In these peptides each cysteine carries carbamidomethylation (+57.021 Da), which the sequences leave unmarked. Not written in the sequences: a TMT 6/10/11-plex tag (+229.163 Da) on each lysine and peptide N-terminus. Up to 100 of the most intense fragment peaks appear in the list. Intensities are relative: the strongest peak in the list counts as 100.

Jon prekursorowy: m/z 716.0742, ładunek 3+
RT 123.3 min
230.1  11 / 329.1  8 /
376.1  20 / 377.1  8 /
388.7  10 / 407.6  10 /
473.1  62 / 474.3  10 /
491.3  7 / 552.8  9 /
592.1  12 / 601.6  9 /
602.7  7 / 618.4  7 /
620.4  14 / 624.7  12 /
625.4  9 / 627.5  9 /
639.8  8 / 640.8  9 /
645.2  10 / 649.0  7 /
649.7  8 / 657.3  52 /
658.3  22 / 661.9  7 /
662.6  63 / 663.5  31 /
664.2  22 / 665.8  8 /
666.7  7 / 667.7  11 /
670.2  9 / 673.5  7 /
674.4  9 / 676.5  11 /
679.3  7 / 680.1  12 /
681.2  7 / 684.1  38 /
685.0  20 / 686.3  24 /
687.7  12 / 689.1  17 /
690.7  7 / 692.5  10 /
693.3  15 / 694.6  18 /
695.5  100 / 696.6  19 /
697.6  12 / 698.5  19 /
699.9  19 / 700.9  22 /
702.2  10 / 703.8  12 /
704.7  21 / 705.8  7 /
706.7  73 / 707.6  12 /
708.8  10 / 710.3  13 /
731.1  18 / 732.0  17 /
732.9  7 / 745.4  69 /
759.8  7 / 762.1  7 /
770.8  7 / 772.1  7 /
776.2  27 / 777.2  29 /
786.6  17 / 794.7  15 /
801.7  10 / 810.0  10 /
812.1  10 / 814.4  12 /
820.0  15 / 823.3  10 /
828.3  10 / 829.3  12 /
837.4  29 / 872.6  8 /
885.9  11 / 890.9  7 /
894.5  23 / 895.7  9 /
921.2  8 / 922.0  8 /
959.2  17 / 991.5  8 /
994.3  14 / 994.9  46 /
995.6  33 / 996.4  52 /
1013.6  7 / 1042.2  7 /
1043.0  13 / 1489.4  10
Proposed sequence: EWIRPLASGSYPSPK (confident, 99%)
Chemical formula: C94[13C]8H158N22[15N]2O26 | Precursor error: +0.9 ppm | Matched intensity: 21% | Bond coverage: 10 of 14 | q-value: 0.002 | Observed mass: 2145.201 Da
What each peak is: 376.1 [y1+], 473.1 [y2+], 657.3 [y4+], 329.1 [y4++], 618.4 [y10++], 801.7 [y13++], 894.5 [y14++], 814.4 [b4+], 407.6 [b4++], 592.1 [b8++], 620.4 [b9++], 664.2 [b10++], 745.4 [b11++], 837.4 [b13++], 710.3 [parent-H2O+++]

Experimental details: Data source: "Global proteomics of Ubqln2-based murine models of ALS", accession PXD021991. Species listed for the study: Homo sapiens and Mus musculus. Conditions of this sample: material: hippocampus; tmt channels: Ubqln2 knockout and wild type littermates mixed; method: TMT10-plex SPS-MS3, Orbitrap Fusion; fraction: 8. enzyme=trypsin. Fragmentation method: CID. Fragments were measured at unit resolution, so match them within 0.5 m/z.